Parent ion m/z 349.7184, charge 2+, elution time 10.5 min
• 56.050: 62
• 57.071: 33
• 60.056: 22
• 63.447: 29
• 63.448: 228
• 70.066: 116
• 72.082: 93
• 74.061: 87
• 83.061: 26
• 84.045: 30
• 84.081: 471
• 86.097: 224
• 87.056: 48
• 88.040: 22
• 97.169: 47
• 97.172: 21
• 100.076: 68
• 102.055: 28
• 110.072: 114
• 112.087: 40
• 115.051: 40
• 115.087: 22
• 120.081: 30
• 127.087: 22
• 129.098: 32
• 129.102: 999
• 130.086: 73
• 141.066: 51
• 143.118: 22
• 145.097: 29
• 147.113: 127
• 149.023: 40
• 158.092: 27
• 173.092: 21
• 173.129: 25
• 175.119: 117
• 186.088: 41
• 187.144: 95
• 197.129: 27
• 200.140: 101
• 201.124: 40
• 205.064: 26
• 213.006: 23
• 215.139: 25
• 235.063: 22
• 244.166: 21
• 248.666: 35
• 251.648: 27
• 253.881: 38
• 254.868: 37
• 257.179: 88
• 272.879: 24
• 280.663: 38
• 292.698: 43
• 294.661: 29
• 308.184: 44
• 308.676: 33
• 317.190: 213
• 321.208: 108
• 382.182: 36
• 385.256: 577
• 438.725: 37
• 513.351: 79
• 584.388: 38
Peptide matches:
1) GGAKPLR, 0.98
Molecular formula: C30H55N11O8 | Monoisotopic mass: 697.4235 Da | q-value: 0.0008 | Species: Drosophila melanogaster | Neutral mass: 697.422 Da | Stretches of unproven order: P5-L6
Assigned peaks: 70.066 [imm P]; 84.081 [imm K-NH3]; 86.097 [imm L/I]; 87.056 [a2]; 112.087 [imm R-NH3]; 115.051 [b2]; 158.092 [a3]; 175.119 [y1]; 186.088 [b3]; 248.666 [y4-NH3++]; 257.179 [y4++]; 292.698 [y5++]; 321.208 [y6++]; 385.256 [y3]; 513.351 [y4]; 584.388 [y5]

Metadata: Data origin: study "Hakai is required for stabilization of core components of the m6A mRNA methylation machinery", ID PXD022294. Taxonomy: Drosophila melanogaster. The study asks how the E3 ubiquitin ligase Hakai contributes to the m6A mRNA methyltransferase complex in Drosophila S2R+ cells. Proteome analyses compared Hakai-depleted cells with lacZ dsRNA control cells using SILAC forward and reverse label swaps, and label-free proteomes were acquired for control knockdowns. Experimental condition: strain: S2R+; material: cells; genotype: control knockdown (lacZ dsRNA). Protease for the digest: trypsin. Mass spectrometer: Q Exactive Plus. Fragmentation method: HCD.